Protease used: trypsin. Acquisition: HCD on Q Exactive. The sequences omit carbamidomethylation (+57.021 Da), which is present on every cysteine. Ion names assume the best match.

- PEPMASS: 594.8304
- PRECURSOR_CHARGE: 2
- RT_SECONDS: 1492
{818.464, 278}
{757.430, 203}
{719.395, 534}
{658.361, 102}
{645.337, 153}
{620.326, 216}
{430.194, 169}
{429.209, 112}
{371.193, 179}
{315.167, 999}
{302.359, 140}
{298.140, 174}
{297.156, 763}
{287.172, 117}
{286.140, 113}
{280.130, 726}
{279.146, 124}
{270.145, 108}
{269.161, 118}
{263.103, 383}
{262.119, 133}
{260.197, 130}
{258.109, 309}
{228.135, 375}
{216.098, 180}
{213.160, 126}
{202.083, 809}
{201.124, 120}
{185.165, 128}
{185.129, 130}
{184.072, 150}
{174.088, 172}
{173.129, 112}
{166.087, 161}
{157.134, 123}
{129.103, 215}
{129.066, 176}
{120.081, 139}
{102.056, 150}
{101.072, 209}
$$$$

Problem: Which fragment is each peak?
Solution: y2 +LK at 260.197, y6 at 620.326, y7 +V at 719.395, y8 +V at 818.464, b2 +AG at 129.066, b3 +Q[Deamidated] at 258.109, b4 +L at 371.193, y1-H2O at 129.103, a2 at 101.072, int. GDL at 286.140

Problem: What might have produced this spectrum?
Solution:
1) AGQ[Deamidated]LVVSTGDLK [99%]